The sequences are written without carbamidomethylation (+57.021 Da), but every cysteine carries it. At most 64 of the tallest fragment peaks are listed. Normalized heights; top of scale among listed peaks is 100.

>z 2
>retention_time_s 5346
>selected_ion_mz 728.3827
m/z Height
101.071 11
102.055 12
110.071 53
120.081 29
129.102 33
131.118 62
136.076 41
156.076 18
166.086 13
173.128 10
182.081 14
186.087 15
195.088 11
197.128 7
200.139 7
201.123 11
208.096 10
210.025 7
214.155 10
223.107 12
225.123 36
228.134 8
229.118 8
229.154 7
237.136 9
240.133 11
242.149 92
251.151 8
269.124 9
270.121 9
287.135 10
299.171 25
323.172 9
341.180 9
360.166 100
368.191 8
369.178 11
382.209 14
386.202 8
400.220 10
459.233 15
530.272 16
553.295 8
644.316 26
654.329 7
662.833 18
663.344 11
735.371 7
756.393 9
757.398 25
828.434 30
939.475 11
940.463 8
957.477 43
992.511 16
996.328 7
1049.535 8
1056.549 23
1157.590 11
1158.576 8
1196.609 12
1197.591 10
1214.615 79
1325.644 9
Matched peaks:
101.07  imm. Q
102.06  imm. E
110.07  imm. H
120.08  imm. F
166.09  y1
173.13  TV-CO internal
186.09  QG internal
195.09  HG internal
200.14  LN-CO internal
201.12  TV internal
214.16  a2
223.11  y2
225.12  b2-NH3
228.13  LN internal
229.12  VE internal
237.14  VH internal
242.15  b2
269.12  QGT-H2O internal
287.14  QGT internal
299.17  b3
360.17  y3
382.21  b4-H2O
386.20  QGTV internal
400.22  b4
459.23  y4
530.27  y5
644.32  y6
662.83  y13-H2O 2+
757.40  y7
828.43  y8
939.48  y9-H2O
957.48  y9
1056.55  y10
1157.59  y11
1196.61  y12-H2O
1197.59  y12-NH3
1214.62  y12
1325.64  y13-NH3
Putative peptide: IQGTVEALNAVHGF (confidence 99%)
Molecular formula: C65H102N18O20 | Calculated monoisotopic mass: 1454.7518 Da | Precursor error: -0.6 ppm | Bond coverage: 12 of 13 | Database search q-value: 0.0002 | Protein's organism: Homo sapiens

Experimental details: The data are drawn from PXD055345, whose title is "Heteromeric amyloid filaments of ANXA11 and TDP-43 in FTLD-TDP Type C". Source organism: Homo sapiens. Sample details: material: prefrontal cortex, sarkosyl-insoluble filament extract; clinical group: FTLD-TDP type C; extract: sarkosyl-insoluble, chymotrypsin digest; fraction: 4. Proteins were proteolysed with chymotrypsin. Acquired on Q Exactive Plus with HCD.